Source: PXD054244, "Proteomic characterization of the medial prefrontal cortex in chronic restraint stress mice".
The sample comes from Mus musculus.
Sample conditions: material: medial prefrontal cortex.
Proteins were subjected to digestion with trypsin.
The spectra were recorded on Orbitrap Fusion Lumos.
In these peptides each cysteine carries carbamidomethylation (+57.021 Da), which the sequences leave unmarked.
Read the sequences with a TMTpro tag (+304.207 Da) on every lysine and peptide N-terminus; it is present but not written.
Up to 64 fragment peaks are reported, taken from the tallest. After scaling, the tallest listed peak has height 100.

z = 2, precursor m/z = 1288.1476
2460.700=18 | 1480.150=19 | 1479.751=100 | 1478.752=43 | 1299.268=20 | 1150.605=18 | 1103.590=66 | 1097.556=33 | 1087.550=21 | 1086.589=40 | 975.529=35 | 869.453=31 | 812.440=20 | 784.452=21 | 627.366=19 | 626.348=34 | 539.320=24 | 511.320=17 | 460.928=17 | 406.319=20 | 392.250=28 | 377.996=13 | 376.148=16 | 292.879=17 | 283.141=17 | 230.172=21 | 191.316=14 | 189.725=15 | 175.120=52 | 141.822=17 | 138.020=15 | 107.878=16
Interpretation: SFSWGIDPYDQPNAIYIER (confident, 99%)
Modified residues: only the fixed ones | Calculated monoisotopic mass: 2574.2715 Da | Matched intensity: 47% | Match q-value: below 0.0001 | From protein: Sortilin-related receptor (Sorl1, O88307) | Position in protein: 250-268 | Neutral mass: 2574.281 Da | Residues the ladder does not order: I6-D7, P8-D10, P12-E18
Ions assigned: y1 (175.120) | internal-PNA (283.141) | b1 (392.250) | a2 (511.320) | b2 (539.320) | b3 (626.348) | b4 (812.440) | b5 (869.453) | y8 (975.529) | b7 (1097.556) | y9 (1103.590) | y12 (1478.752)